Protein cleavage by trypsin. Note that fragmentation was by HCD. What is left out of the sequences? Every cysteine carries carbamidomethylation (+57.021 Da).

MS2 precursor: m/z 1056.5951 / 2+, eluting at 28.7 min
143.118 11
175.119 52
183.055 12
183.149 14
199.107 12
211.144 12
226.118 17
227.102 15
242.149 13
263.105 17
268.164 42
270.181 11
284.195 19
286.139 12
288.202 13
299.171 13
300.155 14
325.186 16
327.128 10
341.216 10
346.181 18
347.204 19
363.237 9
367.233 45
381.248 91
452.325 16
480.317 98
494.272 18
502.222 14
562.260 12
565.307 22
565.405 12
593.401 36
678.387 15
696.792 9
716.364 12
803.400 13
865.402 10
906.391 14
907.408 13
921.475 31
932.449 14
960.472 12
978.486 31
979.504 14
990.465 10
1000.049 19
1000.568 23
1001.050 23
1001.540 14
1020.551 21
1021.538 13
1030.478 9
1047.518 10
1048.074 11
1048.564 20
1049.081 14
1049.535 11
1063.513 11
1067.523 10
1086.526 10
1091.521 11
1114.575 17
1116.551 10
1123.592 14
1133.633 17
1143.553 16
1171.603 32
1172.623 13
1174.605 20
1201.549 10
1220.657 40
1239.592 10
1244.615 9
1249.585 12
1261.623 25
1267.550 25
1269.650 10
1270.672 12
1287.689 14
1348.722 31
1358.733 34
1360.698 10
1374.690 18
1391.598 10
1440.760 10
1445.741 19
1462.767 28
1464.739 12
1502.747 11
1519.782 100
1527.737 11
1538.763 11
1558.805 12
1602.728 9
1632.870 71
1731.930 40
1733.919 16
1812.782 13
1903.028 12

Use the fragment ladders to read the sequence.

The precursor at m/z 1056.5951 with charge 2+ has a neutral mass of 2111.176 Da.

Series: y; read from: C-terminus; start: water plus a proton (19.018):
y1 175.119: +156.101 = R
y3 347.204: +172.085 = a mass that would fit A + T
y4 494.272: +147.068 = F
y5 565.307: +71.035 = A
y6 678.387: +113.080 = L/I
y8 921.475: +243.088 = a mass that would fit D + Q, or E + N, or G + W
y9 1020.551: +99.076 = V
y10 1133.633: +113.082 = L/I
y11 1220.657: +87.024 = S
y12 1348.722: +128.065 = Q
y13 1462.767: +114.045 = N
y14 1519.782: +57.015 = G
y15 1632.870: +113.088 = L/I
y16 1731.930: +99.060 = V
Intact peptide (MH+) less the final y ion: 380.25 = an unresolved gap

Here is the b series, read from the N-terminus and starting from a proton (1.007):
b ion 381.248: +380.241 = an unresolved gap
b ion 480.317: +99.069 = V
b ion 593.401: +113.084 = L/I

Sequence with mass gaps: [380.241]VLGNQSLV[243.088]LAF[172.085]R. Mass does not tell L from I, so L stands for either.

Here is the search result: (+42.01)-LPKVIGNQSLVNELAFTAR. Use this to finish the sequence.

The gap of 380.241 is (+42.01)-LPK, calculated 380.242.
The gap of 243.088 is NE, calculated 243.086.
The gap of 172.085 is TA, calculated 172.085.
Calculated mass 2111.174 Da; observed 2111.176 Da.

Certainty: 90%
Alternative assignments: LPK(+42.01)VIGNQSLVNELAFTAR, 5%
Fragment assignments (top candidate):
mz,ion
1519.782,y14+
480.317,b4+
381.248,b3+
1632.870,y15+
175.119,y1+
1220.657,y11+
1731.930,y16+
593.401,b5+
921.475,y8+
1348.722,y12+
1462.767,y13+
565.307,y5+
1020.551,y9+
347.204,y3+
1445.741,y13-NH3+
494.272,y4+
1133.633,y10+
452.325,a4+
678.387,y6+
565.405,a5+
1048.074,prec-NH3++
270.181,int. VIG
1502.747,y14-NH3+
363.237,b3-H2O+